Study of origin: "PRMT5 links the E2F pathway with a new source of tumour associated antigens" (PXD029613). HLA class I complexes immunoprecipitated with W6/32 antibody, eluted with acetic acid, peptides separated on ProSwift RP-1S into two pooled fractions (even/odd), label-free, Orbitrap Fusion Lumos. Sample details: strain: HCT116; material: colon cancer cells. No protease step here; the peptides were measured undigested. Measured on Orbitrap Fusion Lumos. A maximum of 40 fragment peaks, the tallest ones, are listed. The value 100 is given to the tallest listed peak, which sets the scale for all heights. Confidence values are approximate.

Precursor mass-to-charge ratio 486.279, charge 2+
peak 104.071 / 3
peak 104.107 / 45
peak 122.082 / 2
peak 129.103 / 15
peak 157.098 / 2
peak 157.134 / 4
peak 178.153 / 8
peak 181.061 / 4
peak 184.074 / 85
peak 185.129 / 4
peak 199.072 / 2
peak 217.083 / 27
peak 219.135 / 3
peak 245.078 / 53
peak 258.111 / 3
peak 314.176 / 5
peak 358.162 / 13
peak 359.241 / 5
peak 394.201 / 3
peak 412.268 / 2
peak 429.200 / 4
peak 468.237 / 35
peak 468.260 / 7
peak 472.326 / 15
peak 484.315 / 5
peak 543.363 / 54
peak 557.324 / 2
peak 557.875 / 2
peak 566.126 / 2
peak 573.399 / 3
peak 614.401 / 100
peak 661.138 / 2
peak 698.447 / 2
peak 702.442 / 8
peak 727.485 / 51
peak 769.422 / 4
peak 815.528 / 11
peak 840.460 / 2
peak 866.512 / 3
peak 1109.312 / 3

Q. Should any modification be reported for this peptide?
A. No, none to report.

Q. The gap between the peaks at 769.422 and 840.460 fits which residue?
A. For a gap of 71.038, the match is alanine (A), with residue mass 71.037.

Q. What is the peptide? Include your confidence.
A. DELAALRAL - confident

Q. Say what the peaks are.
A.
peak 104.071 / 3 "unknown"
peak 104.107 / 45 "unknown"
peak 122.082 / 2 "unknown"
peak 129.103 / 15 "unknown"
peak 157.098 / 2 "unknown"
peak 157.134 / 4 "unknown"
peak 178.153 / 8 "unknown"
peak 181.061 / 4 "unknown"
peak 184.074 / 85 "unknown"
peak 185.129 / 4 "y2-H2O"
peak 199.072 / 2 "unknown"
peak 217.083 / 27 "a2"
peak 219.135 / 3 "unknown"
peak 245.078 / 53 "b2"
peak 258.111 / 3 "unknown"
peak 314.176 / 5 "unknown"
peak 358.162 / 13 "b3"
peak 359.241 / 5 "y3"
peak 394.201 / 3 "unknown"
peak 412.268 / 2 "int AALR"
peak 429.200 / 4 "b4"
peak 468.237 / 35 "unknown"
peak 468.260 / 7 "unknown"
peak 472.326 / 15 "y4"
peak 484.315 / 5 "unknown"
peak 543.363 / 54 "y5"
peak 557.324 / 2 "unknown"
peak 557.875 / 2 "unknown"
peak 566.126 / 2 "unknown"
peak 573.399 / 3 "unknown"
peak 614.401 / 100 "y6"
peak 661.138 / 2 "unknown"
peak 698.447 / 2 "unknown"
peak 702.442 / 8 "unknown"
peak 727.485 / 51 "y7"
peak 769.422 / 4 "b7"
peak 815.528 / 11 "unknown"
peak 840.460 / 2 "b8"
peak 866.512 / 3 "unknown"
peak 1109.312 / 3 "unknown"